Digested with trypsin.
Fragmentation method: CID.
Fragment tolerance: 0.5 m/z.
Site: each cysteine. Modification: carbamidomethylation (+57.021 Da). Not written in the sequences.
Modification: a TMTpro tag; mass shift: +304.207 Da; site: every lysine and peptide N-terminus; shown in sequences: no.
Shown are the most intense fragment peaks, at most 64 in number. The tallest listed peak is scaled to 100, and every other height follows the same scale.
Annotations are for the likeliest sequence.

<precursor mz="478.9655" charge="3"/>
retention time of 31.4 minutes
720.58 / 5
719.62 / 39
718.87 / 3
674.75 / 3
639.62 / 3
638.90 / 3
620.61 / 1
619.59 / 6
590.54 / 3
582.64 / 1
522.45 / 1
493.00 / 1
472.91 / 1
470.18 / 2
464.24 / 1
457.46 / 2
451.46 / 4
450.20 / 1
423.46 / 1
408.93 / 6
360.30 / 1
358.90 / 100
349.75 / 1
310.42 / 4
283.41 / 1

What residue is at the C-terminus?
Lysine, i.e. K.

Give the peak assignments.
451.46 is y1, 619.59 is y3, 310.42 is y3^2+, 358.90 is y4^2+, 590.54 is b3, 719.62 is b4, 408.93 is b5^2+, 620.61 is y3 isotope, 720.58 is b4 isotope

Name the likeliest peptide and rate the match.
TLAEPPAK
Chance of being right: 99%